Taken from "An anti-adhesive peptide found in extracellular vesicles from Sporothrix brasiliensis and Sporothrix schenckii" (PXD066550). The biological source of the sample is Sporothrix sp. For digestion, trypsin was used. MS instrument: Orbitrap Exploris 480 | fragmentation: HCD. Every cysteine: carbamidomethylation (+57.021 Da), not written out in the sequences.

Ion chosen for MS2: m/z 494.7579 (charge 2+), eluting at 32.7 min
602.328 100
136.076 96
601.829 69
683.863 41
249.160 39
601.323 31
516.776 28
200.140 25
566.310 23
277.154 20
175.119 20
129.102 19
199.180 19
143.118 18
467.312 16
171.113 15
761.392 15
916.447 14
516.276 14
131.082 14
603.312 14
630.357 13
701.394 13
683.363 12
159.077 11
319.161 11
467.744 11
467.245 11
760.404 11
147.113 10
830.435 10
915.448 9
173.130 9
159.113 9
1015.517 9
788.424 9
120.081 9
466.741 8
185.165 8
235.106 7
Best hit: SAEAALEAAR (confidence 90%)
Modified residues: none
Elemental formula: C40H69N13O16
Mass error: +2.8 ppm
Intensity explained: 10%
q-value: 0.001
Observed mass: 987.501 Da
Order taken from the database: S1-A2, A5-A9
Explained peaks:
602.328 100 ?
136.076 96 ?
601.829 69 ?
683.863 41 ?
249.160 39 ?
601.323 31 ?
516.776 28 ?
200.140 25 ?
566.310 23 ?
277.154 20 ?
175.119 20 y1
129.102 19 ?
199.180 19 ?
143.118 18 ?
467.312 16 ?
171.113 15 ?
761.392 15 ?
916.447 14 ?
516.276 14 ?
131.082 14 a2
603.312 14 ?
630.357 13 y6
701.394 13 y7
683.363 12 ?
159.077 11 b2
319.161 11 ?
467.744 11 ?
467.245 11 ?
760.404 11 ?
147.113 10 ?
830.435 10 y8
915.448 9 ?
173.130 9 ?
159.113 9 ?
1015.517 9 ?
788.424 9 ?
120.081 9 ?
466.741 8 ?
185.165 8 ?
235.106 7 ?